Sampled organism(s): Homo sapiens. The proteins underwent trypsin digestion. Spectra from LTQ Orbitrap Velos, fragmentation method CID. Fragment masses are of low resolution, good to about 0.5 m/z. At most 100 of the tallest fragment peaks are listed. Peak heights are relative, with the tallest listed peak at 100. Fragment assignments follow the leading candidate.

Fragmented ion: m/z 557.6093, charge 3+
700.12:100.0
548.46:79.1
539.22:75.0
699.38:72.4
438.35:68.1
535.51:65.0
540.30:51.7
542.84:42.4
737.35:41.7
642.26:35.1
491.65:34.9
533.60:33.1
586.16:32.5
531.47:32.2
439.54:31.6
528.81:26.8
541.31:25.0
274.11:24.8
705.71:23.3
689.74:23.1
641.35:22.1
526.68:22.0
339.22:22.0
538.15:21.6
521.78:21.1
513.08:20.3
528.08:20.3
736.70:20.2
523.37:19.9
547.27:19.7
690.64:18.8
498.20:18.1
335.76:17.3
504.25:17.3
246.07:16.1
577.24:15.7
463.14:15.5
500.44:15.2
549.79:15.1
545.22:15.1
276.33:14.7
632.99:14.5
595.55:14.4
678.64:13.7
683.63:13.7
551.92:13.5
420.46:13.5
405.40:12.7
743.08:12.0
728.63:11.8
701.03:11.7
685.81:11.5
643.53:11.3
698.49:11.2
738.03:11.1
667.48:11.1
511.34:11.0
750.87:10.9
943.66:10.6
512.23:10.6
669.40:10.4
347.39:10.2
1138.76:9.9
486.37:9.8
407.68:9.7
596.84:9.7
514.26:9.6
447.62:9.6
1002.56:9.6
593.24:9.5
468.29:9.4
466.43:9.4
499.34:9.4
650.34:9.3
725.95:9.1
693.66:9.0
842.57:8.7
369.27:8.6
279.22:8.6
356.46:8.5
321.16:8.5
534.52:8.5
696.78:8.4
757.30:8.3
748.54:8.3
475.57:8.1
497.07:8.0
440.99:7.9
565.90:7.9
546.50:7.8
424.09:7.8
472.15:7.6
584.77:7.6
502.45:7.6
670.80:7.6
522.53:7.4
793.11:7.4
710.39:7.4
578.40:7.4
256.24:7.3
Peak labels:
y12 2+: 699.38
y10 2+: 586.16
b2: 274.11
y9 2+: 521.78
a2: 246.07
y2: 276.33
parent-H2O 3+: 551.92
y3: 405.40
b12 2+: 698.49
y8 2+: 472.15
b6-H2O: 710.39
b2-H2O: 256.24
Assignment: SWVQKVTGDHQETR
Match confidence: firm, 99%
Calculated monoisotopic mass: 1669.8172 Da; Intensity explained: 13%; Cleavages seen: 6 of 13; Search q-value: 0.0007; Protein match: Sentrin-specific protease 5 (SENP5, Q96HI0); Taxon: Homo sapiens; Precursor neutral mass: 1669.806 Da; Residues the ladder does not order: S1-W2, V3-Q4, T7-Q11, T13-R14